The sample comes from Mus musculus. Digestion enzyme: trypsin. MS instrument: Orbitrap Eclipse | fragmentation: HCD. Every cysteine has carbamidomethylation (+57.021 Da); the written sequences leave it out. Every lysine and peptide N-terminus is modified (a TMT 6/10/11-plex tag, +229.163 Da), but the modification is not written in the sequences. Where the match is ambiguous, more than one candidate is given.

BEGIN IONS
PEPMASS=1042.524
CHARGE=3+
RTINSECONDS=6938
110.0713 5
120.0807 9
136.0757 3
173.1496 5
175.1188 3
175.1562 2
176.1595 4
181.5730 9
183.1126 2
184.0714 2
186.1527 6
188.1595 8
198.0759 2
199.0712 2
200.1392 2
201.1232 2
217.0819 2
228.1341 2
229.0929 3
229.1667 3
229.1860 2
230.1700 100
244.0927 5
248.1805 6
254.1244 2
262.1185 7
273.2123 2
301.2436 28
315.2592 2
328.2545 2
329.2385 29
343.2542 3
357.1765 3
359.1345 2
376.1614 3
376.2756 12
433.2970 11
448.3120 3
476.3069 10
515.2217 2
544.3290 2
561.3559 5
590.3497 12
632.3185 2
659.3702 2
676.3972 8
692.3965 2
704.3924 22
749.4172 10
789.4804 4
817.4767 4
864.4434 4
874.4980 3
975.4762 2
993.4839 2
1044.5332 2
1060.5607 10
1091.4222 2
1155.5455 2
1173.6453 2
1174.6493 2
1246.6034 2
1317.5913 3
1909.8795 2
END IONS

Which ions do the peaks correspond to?
376.2756 -> y1; 433.2970 -> y2; 561.3559 -> y3; 692.3965 -> y4; 749.4172 -> y5; 864.4434 -> y6; 993.4839 -> y7; 632.3185 -> y9^2+; 329.2385 -> b1; 476.3069 -> b2; 590.3497 -> b3; 704.3924 -> b4; 817.4767 -> b5; 874.4980 -> b6; 1060.5607 -> b8; 1173.6453 -> b9; 544.3290 -> y3-NH3; 975.4762 -> y7-H2O; 1246.6034 -> y9-NH3; 301.2436 -> a1; 448.3120 -> a2; 676.3972 -> a4; 789.4804 -> a5; 183.1126 -> internal LS-H2O; 199.0712 -> internal SE-H2O; 200.1392 -> internal NI-CO; 201.1232 -> internal LS; 217.0819 -> internal SE; 228.1341 -> internal NI; 229.0929 -> internal NN; 244.0927 -> internal EN; 262.1185 -> internal FN; 357.1765 -> internal IGAD; 376.1614 -> internal FNN; 515.2217 -> internal NRED; 120.0807 -> immonium F; 230.1700 -> intact tag; 1174.6493 -> b9 M+1

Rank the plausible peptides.
1) VFNNIGADLLSGSESENREDGMQGK - 0.99

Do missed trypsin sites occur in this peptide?
Uncut after R18; total 1.

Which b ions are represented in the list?
b1, b2, b3, b4, b5, b6, b8 and b9.